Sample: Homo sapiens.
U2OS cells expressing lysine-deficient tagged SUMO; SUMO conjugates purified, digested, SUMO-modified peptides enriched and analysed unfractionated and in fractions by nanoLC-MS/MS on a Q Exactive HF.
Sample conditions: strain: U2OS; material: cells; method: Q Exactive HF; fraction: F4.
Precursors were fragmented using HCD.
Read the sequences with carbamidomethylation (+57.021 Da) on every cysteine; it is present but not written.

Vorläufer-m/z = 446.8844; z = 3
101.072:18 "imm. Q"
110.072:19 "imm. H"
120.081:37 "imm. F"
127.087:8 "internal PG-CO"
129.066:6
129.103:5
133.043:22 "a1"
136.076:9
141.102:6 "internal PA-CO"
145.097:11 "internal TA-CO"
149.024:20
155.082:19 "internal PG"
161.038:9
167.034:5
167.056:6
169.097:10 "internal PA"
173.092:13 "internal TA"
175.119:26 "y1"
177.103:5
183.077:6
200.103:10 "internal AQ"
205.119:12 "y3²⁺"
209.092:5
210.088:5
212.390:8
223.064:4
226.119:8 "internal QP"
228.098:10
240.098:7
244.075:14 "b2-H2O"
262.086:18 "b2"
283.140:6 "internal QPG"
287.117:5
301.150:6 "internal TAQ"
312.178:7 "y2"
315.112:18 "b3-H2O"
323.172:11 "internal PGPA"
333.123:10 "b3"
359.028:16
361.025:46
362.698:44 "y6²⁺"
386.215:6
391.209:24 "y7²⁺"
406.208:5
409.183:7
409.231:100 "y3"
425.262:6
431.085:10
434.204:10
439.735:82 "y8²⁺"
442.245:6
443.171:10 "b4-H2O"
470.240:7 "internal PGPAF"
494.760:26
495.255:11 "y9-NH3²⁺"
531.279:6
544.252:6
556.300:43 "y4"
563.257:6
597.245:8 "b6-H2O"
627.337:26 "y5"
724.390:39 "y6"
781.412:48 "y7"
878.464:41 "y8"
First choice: CTAQPGPAFPHR
Certainty: 0.99
Modified residues: only the fixed ones; Formula: C58H87N19O16S; Precursor error: +1.1 ppm; Backbone bonds with an ion: 10 of 11; From protein: EZH inhibitory protein (EZHIP, Q86X51); Order taken from the database: C1-T2